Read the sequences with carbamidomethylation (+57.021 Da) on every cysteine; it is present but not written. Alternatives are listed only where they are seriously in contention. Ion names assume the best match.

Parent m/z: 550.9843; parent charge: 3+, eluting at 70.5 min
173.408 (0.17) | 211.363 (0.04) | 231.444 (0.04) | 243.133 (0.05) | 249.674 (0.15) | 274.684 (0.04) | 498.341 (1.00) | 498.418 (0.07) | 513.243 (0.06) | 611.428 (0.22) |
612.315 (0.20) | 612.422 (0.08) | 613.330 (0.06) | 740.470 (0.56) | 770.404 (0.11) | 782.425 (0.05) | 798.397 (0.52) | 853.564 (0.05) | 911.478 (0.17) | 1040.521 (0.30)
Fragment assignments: 498.341 y4+; 249.674 y4++; 611.428 y5+ +L; 740.470 y6+ +E; 853.564 y7+ +L; 612.315 b5+; 798.397 b6+ +W; 911.478 b7+ +L; 1040.521 b8+ +E; 770.404 a6+; 243.133 int LE; 513.243 int HFLD
Peptide call: VHFLDWLELPLLR 90%
Chemical formula: C81H123N19O18; Precursor mass error: +1.0 ppm; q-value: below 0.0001; Source protein: Potassium-transporting ATPase potassium-binding subunit (kdpA2, A0A0D8FVZ9); Position in protein: 33-45; Taxon: Ferrimicrobium acidiphilum; Measured neutral mass: 1649.931 Da

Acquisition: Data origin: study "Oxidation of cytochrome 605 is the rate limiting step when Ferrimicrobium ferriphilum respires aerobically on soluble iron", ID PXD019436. Organism(s): Ferrimicrobium acidiphilum DSM 19497. Sample conditions: strain: DSM 19497; material: cells. The digest was prepared with trypsin. MS instrument: Orbitrap Fusion | fragmentation: HCD.